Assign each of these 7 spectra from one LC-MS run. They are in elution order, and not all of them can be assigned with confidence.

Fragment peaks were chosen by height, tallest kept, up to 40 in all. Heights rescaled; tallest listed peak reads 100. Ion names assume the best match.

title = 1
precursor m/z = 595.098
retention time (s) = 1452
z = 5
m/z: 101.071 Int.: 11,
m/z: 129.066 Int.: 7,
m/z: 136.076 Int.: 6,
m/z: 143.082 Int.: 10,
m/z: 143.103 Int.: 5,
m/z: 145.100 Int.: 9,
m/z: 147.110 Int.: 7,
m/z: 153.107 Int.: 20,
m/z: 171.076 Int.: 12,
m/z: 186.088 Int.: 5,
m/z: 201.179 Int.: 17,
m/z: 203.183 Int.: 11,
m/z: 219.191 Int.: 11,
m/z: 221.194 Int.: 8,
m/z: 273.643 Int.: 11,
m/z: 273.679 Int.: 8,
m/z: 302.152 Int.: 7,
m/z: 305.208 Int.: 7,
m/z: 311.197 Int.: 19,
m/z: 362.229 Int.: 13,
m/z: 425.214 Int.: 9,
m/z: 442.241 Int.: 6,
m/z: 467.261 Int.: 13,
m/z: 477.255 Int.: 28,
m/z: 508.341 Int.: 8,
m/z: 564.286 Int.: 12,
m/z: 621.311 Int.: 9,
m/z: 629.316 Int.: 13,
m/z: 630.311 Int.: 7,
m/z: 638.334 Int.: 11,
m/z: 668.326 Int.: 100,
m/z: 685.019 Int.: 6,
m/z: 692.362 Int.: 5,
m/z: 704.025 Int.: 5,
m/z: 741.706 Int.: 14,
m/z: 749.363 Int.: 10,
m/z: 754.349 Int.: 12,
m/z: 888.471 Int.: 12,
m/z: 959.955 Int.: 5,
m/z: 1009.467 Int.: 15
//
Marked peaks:
668.326  y12^2+
477.255  b2
1009.467  y9
741.706  y18^3+
362.229  b1
171.076  P(ox)G internal
564.286  b3
888.471  P(ox)GP(ox)K(itraq8)GD internal
754.349  y14^2+
101.071  imm Q
143.082  P(ox)G-CO internal
749.363  b5
621.311  b4
425.214  y4-NH3
685.019  y16^3+
136.076  imm Y
442.241  y4
704.025  y17^3+
186.088  GQ internal
Candidate: (itraq8)-GDSGQP(ox)GP(ox)K(itraq8)GDP(ox)GRP(ox)GFSYP(ox)GPR
Confidence: 70%
Observed mass: 2970.454 Da

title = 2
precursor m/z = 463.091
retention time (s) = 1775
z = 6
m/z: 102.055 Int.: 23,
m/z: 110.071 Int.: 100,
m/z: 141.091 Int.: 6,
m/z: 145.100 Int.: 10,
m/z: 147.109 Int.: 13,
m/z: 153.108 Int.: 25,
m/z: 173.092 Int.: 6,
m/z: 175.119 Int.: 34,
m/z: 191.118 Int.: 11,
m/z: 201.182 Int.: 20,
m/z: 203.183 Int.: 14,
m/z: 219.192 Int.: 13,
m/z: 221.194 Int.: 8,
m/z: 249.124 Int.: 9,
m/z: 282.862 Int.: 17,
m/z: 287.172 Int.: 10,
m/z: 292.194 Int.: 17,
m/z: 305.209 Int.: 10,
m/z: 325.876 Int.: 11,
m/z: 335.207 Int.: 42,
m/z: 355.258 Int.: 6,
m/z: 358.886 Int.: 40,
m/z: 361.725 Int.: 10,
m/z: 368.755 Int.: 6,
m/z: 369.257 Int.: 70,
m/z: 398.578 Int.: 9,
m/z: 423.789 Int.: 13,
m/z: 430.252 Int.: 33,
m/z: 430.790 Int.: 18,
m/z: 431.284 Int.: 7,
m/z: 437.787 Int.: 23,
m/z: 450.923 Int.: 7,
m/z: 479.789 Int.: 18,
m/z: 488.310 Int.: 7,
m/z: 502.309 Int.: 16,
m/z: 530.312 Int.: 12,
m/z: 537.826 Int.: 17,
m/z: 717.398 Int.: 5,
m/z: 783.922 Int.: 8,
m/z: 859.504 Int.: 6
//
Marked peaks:
110.071  imm H
369.257  b1^2+
335.207  b3^3+
358.886  b4^3+
175.119  y1
430.252  y4^2+
102.055  imm E
437.787  b2^2+
479.789  y5^2+
292.194  b2^3+
537.826  b4^2+
502.309  b3^2+
530.312  y6^2+
305.209  tag ion
361.725  y3^2+
287.172  y4^3+
249.124  FT internal
783.922  b8^2+
450.923  b6^3+
859.504  y4
717.398  b7-H2O^2+
Candidate: (itraq8)-K(itraq8)HEAFETDFTVHK(itraq8)DR with an M+1 precursor
Confidence: 99%
PTMs: an iTRAQ 8-plex tag on the N-terminus, an iTRAQ 8-plex tag on K1 and an iTRAQ 8-plex tag on K13
Explained intensity: 70%
Observed mass: 2772.502 Da (M+1 peak)

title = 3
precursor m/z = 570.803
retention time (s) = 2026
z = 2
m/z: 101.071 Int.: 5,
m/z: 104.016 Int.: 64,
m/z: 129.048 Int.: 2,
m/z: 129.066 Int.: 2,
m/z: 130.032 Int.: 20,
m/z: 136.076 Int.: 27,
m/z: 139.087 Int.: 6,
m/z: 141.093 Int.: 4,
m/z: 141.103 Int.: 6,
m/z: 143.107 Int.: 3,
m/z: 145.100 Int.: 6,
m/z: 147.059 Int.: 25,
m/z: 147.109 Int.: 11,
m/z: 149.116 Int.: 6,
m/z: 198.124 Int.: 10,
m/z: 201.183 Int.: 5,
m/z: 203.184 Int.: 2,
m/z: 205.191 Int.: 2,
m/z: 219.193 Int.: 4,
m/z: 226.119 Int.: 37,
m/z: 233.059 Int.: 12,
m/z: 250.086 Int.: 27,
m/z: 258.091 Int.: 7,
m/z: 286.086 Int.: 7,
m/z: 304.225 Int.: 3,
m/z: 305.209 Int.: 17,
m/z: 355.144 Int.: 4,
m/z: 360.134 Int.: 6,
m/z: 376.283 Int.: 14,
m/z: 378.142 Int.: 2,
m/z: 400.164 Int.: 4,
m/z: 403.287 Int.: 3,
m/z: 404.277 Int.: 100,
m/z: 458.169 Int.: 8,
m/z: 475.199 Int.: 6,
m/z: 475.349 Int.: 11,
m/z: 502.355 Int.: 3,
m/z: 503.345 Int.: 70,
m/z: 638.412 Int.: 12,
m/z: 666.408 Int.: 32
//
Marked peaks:
404.277  b1
503.345  b2
226.119  PQ internal
666.408  b3
136.076  imm Y
250.086  y2
305.209  tag ion
376.283  a1
638.412  a3
475.349  a2
198.124  PQ-CO internal
458.169  y4-NH3
475.199  y4
360.134  y3-H2O
101.071  imm Q
400.164  PQC(pam) internal
378.142  y3
Candidate: (itraq8)-VVYPQC(pam)G
Confidence: 65%
Observed mass: 1139.591 Da

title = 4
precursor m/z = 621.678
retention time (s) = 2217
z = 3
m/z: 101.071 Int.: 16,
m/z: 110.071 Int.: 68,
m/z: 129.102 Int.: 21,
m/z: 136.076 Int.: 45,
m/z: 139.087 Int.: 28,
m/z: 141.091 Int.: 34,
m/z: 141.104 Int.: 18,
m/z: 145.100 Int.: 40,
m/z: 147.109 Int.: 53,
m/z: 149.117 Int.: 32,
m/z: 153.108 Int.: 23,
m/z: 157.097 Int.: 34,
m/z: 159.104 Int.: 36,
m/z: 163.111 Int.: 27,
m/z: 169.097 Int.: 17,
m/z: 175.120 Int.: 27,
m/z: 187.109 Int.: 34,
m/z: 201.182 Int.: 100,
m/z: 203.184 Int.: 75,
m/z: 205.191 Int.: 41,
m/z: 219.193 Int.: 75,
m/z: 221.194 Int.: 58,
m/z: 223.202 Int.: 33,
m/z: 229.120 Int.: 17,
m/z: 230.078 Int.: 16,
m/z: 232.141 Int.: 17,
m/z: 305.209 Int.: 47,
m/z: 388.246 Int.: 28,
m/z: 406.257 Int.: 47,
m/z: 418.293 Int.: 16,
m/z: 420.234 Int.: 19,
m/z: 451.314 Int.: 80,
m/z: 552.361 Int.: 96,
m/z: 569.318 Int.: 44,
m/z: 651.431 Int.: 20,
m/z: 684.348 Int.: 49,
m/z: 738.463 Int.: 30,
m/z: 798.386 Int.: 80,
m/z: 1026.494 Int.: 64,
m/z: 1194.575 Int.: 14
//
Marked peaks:
552.361  y2
798.386  b4
451.314  y1
1026.494  b6
684.348  b3
406.257  b1
305.209  tag ion
136.076  imm Y
569.318  b2
738.463  y4
651.431  y3
1194.575  b8-H2O
Candidate: (itraq8)-TYN(deam)NLDVSVTK(itraq8)
Confidence: 95%
PTMs: an iTRAQ 8-plex tag on the N-terminus, deamidation on N3 and an iTRAQ 8-plex tag on K11
Explained intensity: 38%
Observed mass: 1862.012 Da

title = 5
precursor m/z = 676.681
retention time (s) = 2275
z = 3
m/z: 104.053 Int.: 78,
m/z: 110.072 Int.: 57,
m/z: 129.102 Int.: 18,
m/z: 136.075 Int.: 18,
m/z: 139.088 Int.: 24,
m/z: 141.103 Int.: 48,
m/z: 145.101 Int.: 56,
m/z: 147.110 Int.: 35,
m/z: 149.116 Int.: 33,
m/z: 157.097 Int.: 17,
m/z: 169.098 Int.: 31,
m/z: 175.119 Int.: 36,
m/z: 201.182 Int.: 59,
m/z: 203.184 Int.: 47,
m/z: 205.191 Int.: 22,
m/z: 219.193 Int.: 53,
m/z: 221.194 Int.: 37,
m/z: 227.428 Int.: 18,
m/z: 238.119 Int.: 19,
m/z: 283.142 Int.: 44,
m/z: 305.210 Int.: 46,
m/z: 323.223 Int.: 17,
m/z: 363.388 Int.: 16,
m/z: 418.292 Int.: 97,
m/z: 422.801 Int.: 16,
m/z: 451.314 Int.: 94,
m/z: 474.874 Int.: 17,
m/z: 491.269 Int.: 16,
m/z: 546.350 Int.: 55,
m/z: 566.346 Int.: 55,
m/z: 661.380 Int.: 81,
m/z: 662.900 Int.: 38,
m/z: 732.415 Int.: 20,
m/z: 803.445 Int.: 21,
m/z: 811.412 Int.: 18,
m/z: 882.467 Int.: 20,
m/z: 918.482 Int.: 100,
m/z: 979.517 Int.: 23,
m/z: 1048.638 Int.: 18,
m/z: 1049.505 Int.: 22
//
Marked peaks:
918.482  b6
418.292  b1
451.314  y1
661.380  b3
104.053  imm M
546.350  b2
566.346  y2
141.103  PA-CO internal
305.210  tag ion
169.098  PA internal
979.517  y6
1049.505  b7
803.445  b5
732.415  b4
882.467  y5
811.412  y4
Candidate: (itraq8)-LQN(deam)AADMPANMDK(itraq8)
Confidence: 99%
PTMs: an iTRAQ 8-plex tag on the N-terminus, deamidation on N3 and an iTRAQ 8-plex tag on K13
Explained intensity: 52%
Observed mass: 2027.021 Da

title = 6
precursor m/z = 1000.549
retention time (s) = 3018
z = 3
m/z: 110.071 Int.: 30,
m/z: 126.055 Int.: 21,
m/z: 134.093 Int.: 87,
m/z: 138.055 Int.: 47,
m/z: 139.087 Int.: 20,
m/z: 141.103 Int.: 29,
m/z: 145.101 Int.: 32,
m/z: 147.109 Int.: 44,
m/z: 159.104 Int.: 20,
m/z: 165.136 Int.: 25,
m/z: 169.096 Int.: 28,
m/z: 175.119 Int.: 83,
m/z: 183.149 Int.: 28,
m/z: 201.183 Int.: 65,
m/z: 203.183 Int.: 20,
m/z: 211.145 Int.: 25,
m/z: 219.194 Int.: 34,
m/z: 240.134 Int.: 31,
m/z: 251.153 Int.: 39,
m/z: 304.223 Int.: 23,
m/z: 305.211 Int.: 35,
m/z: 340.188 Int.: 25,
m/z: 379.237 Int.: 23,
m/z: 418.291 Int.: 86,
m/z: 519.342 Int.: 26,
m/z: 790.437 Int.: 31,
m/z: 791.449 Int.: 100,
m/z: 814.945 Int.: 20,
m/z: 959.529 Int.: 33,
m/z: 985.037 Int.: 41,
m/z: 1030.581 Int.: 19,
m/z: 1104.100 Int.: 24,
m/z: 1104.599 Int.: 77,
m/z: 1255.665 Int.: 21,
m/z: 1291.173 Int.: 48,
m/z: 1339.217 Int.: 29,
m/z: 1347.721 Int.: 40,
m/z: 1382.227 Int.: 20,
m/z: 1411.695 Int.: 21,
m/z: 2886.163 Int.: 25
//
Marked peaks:
791.449  b5
418.291  b1
175.119  y1
1104.599  y20^2+ iso1
305.211  tag ion
959.529  b7
240.134  PAA internal
519.342  b2
340.188  PLE internal
1104.100  y20^2+
379.237  y6^2+
814.945  y14^2+
1030.581  b8
Candidate: (itraq8)-LTSGQPAAPLETQQGLQSELEALRR with an M+2 precursor
Confidence: 90%
PTMs: an iTRAQ 8-plex tag on the N-terminus
Explained intensity: 39%
Observed mass: 2998.625 Da (M+2 peak)

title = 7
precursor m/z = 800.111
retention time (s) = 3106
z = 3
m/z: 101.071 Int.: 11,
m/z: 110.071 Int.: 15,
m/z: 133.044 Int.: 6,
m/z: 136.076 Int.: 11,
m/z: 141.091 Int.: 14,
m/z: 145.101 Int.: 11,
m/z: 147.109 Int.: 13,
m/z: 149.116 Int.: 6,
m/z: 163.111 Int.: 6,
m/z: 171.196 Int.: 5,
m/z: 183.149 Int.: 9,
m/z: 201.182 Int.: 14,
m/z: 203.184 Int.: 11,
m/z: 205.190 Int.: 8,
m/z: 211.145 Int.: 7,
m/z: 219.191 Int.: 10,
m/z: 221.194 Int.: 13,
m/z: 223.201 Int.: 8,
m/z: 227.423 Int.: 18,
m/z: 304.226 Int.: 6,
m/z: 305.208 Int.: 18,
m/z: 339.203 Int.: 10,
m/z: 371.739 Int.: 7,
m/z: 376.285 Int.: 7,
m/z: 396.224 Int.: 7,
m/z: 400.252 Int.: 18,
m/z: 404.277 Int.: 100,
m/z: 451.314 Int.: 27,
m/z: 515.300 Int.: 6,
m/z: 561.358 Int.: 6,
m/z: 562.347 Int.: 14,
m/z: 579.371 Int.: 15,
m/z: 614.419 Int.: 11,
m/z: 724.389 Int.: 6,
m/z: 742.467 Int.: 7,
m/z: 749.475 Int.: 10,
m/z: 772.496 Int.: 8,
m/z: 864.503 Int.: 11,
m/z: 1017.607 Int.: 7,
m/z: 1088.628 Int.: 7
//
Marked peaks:
404.277  b1
451.314  y1
305.208  tag ion
579.371  y2
562.347  y2-NH3
864.503  y5
101.071  imm Q
614.419  b3
749.475  y4
1088.628  b8
376.285  a1
742.467  b4
561.358  y2-H2O
Candidate: (itraq8)-VPLQGFAALEGM(ox)N(deam)GIQK(itraq8)
Confidence: 90%
PTMs: an iTRAQ 8-plex tag on the N-terminus, oxidation on M12, deamidation on N13 and an iTRAQ 8-plex tag on K17
Explained intensity: 48%
Observed mass: 2397.311 Da

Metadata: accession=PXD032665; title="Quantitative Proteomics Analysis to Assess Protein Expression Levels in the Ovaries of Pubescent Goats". organism=Capra hircus. The sample: strain: Anhui white goat; material: ovary; itraq mix: prepubertal and pubertal ovaries. Digest: trypsin. Recorded on Q Exactive HF.